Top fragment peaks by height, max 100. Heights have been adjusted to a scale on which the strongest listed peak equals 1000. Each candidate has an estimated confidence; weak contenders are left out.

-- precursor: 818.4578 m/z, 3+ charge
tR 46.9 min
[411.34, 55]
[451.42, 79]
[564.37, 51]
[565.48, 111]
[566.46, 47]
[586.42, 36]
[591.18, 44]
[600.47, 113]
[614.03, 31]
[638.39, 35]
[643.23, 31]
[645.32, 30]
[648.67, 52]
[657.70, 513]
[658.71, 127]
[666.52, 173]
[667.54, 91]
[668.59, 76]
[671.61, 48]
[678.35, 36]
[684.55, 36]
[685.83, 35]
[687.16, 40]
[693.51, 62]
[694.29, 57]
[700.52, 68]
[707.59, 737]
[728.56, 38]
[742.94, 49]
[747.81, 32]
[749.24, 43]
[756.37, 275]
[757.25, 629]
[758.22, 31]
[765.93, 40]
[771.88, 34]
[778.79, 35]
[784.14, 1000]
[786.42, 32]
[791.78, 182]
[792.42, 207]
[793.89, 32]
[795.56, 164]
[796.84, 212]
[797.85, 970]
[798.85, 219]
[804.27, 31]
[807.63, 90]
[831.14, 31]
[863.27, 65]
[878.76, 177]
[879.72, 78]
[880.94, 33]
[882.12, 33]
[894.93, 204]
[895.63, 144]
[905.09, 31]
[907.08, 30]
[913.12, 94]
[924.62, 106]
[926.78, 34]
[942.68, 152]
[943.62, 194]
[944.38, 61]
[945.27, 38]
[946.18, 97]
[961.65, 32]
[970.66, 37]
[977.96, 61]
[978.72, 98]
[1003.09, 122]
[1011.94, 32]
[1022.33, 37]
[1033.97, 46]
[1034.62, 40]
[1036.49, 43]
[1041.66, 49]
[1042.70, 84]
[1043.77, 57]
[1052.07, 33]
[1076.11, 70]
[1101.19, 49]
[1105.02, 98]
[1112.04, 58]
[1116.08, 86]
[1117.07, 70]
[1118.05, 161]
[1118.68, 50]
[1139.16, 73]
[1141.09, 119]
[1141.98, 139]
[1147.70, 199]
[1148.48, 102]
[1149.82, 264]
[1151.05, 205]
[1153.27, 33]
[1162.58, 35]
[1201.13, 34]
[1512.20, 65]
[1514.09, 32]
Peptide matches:
1. (tmtpro)-K(tmtpro)TETMNVVM(ox)ETNK(tmtpro) | almost certain, 99%
Modifications: a TMTpro tag on the N-terminus, a TMTpro tag on K1, oxidation on M9 and a TMTpro tag on K13 | Chemical formula: C86[13C]21H184N20[15N]6O33S2 | Monoisotopic mass: 2452.3487 Da | Error: +1.2 ppm | Matched intensity: 19% | Bonds covered: 9 of 12 | Source protein: Nucleoprotein TPR (TPR, P12270) | Location: 1265-1277 | Protein's organism: Homo sapiens | Neutral mass: 2452.352 Da
Ions assigned: 451.42 is y1, 565.48 is y2, 566.46 is y2 iso1, 600.47 is b5 2+, 657.70 is b6 2+, 666.52 is y3, 667.54 is y3 iso1, 693.51 is y9 2+, 756.37 is b8 2+, 795.56 is y4, 894.93 is b10 2+, 924.62 is y5-H2O, 942.68 is y5, 1041.66 is y6

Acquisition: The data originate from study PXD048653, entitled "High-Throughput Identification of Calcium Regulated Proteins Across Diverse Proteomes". The origin of the sample is Homo sapiens. HEK293T lysate mixed with EGTA, CaCl2, MgCl2 or both, heated 42-62 °C, soluble fraction collected; reduced, alkylated, SP3 cleanup, LysC/trypsin digestion, TMTpro labelling, fractionation; Orbitrap Eclipse LC-MS/MS. Protease: trypsin. Instrument = Orbitrap Eclipse; fragmentation = CID. Low-resolution MS/MS; allow 0.5 m/z on fragment masses.